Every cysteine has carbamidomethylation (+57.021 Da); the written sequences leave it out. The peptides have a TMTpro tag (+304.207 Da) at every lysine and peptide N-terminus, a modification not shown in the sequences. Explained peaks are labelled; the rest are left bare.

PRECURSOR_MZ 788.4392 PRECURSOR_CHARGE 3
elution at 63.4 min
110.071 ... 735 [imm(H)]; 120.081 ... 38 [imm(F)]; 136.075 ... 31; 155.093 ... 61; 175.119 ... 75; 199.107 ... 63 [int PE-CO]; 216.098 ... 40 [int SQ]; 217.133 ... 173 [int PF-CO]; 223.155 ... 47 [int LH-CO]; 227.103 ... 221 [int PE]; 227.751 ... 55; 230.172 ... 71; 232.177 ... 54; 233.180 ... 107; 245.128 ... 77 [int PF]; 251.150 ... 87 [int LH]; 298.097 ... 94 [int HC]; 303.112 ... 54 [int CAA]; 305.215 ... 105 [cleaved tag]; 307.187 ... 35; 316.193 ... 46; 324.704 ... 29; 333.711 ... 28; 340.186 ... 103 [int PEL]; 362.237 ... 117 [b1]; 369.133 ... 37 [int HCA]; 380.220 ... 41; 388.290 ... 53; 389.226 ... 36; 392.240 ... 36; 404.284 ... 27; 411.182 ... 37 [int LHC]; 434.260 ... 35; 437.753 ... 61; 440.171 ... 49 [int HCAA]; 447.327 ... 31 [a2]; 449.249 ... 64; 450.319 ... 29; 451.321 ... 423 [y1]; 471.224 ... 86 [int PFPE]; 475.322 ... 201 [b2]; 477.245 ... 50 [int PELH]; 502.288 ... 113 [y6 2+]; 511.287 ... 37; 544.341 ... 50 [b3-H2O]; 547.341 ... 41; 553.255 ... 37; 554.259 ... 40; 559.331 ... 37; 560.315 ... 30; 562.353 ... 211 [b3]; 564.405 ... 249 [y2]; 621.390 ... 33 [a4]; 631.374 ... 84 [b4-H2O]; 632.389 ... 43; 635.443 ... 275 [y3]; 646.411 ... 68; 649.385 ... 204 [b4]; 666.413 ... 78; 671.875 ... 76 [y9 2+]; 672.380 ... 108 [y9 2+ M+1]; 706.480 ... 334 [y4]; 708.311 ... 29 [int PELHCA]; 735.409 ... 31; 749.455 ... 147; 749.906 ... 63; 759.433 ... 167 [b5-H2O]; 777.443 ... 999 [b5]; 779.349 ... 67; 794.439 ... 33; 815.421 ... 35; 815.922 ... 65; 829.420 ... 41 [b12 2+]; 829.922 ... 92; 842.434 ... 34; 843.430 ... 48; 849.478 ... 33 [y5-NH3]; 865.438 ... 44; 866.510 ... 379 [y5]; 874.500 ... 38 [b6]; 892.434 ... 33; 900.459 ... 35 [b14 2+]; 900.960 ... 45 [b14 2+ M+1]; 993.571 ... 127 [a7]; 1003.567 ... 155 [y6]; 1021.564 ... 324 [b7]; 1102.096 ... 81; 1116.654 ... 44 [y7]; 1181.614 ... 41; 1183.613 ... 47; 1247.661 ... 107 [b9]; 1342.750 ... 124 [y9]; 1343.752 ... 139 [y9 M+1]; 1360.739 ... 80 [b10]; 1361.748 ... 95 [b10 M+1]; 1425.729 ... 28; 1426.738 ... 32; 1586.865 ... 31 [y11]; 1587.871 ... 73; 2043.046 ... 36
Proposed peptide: GISSQPFPELHCAALK
Estimated probability: 0.99
PTMs: only the fixed ones; Elemental formula: C94[13C]14H173N23[15N]4O29S; Theoretical neutral mass: 2362.2964 Da; Intensity explained: 76%; Cleavages seen: 14 of 15; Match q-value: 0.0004; Taxon: Homo sapiens; Stretches of unproven order: P8-E9

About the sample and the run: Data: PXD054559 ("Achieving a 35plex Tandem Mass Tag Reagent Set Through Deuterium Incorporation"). Material from Homo sapiens was analysed. Sample details: material: cells. Digestion: trypsin. The experiment used HCD for fragmentation.